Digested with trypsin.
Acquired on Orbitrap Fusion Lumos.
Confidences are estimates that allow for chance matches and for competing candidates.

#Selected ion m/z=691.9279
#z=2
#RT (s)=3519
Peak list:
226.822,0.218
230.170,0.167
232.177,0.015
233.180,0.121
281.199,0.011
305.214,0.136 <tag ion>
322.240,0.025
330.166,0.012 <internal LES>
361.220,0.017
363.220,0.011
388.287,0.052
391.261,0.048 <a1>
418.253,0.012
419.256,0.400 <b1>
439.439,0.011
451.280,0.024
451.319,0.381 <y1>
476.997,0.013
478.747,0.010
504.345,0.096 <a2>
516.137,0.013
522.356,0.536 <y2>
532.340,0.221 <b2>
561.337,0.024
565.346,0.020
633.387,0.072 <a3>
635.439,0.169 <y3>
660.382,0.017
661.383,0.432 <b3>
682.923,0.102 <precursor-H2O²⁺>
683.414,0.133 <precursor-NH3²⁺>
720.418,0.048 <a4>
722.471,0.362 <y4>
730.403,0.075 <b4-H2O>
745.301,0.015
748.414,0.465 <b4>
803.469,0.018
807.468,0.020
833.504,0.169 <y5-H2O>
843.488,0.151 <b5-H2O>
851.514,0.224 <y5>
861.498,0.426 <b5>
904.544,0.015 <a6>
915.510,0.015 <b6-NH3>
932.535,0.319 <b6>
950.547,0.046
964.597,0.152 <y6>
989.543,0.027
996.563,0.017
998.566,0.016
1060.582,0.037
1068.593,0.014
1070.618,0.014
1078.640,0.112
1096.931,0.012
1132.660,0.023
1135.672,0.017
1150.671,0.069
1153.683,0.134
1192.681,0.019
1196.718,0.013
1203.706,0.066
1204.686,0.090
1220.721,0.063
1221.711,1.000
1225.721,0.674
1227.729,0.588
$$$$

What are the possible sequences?
1) (+304.21)-NLESIAK(+304.21) [firm]

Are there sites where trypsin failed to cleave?
No.